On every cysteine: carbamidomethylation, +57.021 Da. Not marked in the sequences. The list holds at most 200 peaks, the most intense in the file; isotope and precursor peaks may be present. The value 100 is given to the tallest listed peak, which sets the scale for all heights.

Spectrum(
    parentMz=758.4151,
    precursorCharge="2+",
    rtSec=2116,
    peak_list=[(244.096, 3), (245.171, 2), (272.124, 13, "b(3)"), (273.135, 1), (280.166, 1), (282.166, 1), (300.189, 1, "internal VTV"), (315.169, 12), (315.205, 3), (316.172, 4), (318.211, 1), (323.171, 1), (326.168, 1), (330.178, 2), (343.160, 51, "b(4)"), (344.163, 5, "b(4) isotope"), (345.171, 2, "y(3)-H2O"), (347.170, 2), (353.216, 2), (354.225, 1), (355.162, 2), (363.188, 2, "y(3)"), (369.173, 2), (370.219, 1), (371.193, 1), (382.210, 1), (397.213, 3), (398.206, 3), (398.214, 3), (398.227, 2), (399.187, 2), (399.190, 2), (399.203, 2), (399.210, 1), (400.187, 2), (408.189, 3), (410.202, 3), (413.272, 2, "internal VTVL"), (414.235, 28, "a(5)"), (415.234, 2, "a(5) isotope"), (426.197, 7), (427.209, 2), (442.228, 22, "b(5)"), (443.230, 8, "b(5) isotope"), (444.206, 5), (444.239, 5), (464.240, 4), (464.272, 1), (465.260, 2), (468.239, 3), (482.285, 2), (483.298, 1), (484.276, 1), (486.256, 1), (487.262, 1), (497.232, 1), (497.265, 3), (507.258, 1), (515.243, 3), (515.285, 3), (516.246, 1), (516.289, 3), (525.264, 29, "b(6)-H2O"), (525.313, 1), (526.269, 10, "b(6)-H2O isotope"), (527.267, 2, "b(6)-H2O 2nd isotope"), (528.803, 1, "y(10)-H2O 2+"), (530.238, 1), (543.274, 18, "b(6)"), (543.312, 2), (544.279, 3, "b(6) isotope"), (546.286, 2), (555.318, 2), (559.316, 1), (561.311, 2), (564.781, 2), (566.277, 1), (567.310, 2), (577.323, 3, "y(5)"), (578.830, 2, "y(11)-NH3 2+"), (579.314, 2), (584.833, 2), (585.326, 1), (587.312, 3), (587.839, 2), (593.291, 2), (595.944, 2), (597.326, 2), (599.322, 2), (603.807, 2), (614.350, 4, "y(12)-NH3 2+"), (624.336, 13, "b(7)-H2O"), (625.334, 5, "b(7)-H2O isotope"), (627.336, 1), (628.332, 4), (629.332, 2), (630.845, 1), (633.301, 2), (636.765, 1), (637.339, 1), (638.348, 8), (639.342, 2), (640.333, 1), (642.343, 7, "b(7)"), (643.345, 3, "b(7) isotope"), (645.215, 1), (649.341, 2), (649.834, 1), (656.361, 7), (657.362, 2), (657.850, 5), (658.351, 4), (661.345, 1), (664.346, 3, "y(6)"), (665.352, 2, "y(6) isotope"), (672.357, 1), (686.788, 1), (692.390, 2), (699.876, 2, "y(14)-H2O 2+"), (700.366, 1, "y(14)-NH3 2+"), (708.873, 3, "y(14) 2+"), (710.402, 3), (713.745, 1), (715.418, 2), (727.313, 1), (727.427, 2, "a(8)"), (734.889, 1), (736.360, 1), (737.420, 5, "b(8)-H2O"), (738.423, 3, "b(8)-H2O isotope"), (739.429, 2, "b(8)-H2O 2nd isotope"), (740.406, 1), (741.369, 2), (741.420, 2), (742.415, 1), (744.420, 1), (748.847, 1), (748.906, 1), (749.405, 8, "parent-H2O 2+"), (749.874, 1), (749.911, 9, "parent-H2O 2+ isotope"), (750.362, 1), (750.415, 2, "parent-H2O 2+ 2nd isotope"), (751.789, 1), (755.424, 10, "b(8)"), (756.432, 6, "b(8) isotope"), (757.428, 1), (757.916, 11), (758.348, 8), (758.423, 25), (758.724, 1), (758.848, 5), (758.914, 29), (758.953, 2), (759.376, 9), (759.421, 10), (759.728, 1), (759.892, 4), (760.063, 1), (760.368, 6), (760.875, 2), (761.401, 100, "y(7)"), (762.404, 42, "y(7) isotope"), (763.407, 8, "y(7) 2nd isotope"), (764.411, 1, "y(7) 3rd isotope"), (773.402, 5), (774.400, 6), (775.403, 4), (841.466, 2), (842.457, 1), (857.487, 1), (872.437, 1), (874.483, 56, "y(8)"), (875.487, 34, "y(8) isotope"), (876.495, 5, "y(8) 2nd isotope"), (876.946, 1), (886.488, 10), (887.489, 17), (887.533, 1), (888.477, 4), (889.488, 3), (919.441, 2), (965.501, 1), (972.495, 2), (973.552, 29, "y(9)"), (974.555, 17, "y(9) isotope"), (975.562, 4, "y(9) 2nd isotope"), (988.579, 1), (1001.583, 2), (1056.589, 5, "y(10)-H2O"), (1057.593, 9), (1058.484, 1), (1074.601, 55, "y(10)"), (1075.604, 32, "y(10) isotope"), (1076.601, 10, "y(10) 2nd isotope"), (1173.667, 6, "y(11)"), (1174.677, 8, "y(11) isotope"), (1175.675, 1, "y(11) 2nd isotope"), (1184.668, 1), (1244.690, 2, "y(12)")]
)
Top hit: VGDAVTVLPSLTESK
Estimated confidence: very strong, 99%
Calculated monoisotopic mass: 1514.8192 Da
Bond coverage: 10 of 14
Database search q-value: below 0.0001
Precursor neutral mass: 1514.816 Da
Order taken from the database: G2-D3, L11-T12, E13-K15

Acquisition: Organism: Flavobacterium sp. F52. Sample details: material: whole cells; medium: minimal A medium with glucose. Proteins were subjected to digestion with trypsin. Spectra were acquired on Orbitrap Fusion.